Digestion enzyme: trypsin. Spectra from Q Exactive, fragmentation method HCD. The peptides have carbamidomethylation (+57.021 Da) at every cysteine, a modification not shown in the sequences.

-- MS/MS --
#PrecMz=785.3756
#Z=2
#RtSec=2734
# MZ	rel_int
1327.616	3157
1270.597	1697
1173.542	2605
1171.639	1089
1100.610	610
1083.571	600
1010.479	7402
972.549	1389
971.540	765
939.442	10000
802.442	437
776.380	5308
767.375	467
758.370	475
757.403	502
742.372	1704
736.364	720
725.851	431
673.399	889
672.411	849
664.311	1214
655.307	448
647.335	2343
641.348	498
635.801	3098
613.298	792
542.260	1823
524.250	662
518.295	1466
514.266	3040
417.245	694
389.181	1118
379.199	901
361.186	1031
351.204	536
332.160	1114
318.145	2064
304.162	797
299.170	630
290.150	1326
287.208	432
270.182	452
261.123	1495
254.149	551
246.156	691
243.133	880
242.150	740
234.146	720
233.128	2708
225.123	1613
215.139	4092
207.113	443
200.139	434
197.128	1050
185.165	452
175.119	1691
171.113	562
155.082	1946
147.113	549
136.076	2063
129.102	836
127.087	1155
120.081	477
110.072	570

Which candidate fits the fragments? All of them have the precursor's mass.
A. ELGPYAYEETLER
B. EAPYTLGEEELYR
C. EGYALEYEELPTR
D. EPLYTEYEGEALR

The answer is A, ELGPYAYEETLER. Matched b and y ions by option: 14 for A, 1 for B, 1 for C and 1 for D.

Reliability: 99%
Annotation:
int GP-CO 127.087
immonium Y 136.076
int GP 155.082
int LG 171.113
y1 175.119
a2 215.139
b2-H2O 225.123
int PY-CO 233.128
b2 243.133
int PY 261.123
y2 304.162
int GPY 318.145
int PYA 332.160
b4-H2O 379.199
int GPYA 389.181
y3 417.245
y4 518.295
b5-H2O 542.260
b6-H2O 613.298
y10++ 635.801
y5 647.335
y11-H2O++ 655.307
y11++ 664.311
y6-H2O 758.370
y6 776.380
y7 939.442
y8 1010.479
y9 1173.542
y10 1270.597
y11 1327.616